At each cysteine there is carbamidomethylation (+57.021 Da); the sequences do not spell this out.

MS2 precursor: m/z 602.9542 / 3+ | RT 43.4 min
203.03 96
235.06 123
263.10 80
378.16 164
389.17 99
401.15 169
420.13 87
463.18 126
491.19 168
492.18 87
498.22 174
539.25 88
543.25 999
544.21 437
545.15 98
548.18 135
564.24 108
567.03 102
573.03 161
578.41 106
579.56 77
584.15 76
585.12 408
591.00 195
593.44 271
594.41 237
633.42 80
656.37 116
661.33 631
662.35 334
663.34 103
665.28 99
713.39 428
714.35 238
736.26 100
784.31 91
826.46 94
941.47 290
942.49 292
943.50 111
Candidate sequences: {"KPWEITGPCSSPEYR": 0.90}
Mods: only the fixed ones; Molecular formula: C80H119N21O25S; Calculated monoisotopic mass: 1805.8407 Da; Error: +0.1 ppm; Intensity explained: 7%; Bond coverage: 3 of 14; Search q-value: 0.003; Precursor neutral mass: 1805.841 Da; Order taken from the database: K1-T6, P8-S11, P12-R15
Explained peaks:
203.03 96 unassigned
235.06 123 unassigned
263.10 80 unassigned
378.16 164 b6(2+)
389.17 99 unassigned
401.15 169 unassigned
420.13 87 unassigned
463.18 126 unassigned
491.19 168 unassigned
492.18 87 unassigned
498.22 174 y8(2+)
539.25 88 unassigned
543.25 999 unassigned
544.21 437 unassigned
545.15 98 unassigned
548.18 135 unassigned
564.24 108 y4
567.03 102 unassigned
573.03 161 unassigned
578.41 106 unassigned
579.56 77 unassigned
584.15 76 unassigned
585.12 408 unassigned
591.00 195 unassigned
593.44 271 unassigned
594.41 237 unassigned
633.42 80 y5-H2O
656.37 116 unassigned
661.33 631 unassigned
662.35 334 unassigned
663.34 103 unassigned
665.28 99 unassigned
713.39 428 unassigned
714.35 238 unassigned
736.26 100 unassigned
784.31 91 unassigned
826.46 94 unassigned
941.47 290 unassigned
942.49 292 unassigned
943.50 111 unassigned

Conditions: Digested with trypsin. Fragmentation by CID. Low-resolution MS/MS; allow 0.5 m/z on fragment masses.